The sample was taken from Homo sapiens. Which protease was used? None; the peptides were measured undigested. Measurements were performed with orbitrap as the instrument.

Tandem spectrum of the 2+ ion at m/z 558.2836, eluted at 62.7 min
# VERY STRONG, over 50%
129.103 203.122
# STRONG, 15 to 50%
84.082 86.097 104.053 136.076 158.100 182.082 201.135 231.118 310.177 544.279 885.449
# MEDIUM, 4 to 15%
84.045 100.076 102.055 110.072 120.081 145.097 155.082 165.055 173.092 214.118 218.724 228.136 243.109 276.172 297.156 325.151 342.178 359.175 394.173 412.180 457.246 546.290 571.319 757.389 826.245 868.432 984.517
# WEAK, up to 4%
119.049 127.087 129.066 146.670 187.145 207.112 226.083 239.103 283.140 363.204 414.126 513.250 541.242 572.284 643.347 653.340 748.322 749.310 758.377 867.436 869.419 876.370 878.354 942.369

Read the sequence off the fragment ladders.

Neutral precursor mass: 1114.553 Da, from m/z 558.2836 at charge 2+.

We read the y series from the C-terminus, starting from water plus a proton (19.018):
y1 182.082: +163.064 = Y
y2 310.177: +128.095 = K
y3 457.246: +147.069 = F
y4 544.279: +87.033 = S
y5 643.347: +99.068 = V
y6 757.389: +114.042 = N
y7 885.449: +128.060 = Q
y8 984.517: +99.068 = V
From the last y ion to the intact peptide (MH+): 131.04 = M

Take a proton (1.007) as the start and read the b series from the N-terminus:
b2 231.118: +230.111 = maybe M + V; order not shown
b3 359.175: +128.057 = Q
b5 572.284: +213.109 = maybe G + R, or N + V; order not shown

Calculated mass 1114.548 Da; matched peptide MVQNVSFKY.

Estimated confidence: 0.99
Matched peaks:
182.082 → y1
310.177 → y2
457.246 → y3
544.279 → y4
643.347 → y5
757.389 → y6
885.449 → y7
984.517 → y8
231.118 → b2
359.175 → b3
572.284 → b5
867.436 → y7-H2O
203.122 → a2
214.118 → NV internal
228.136 → VQ internal
243.109 → QN internal
276.172 → FK internal
342.178 → VQN internal
363.204 → SFK internal
84.045 → Q-NH3 immonium
84.082 → K-NH3 immonium
104.053 → M immonium
120.081 → F immonium
136.076 → Y immonium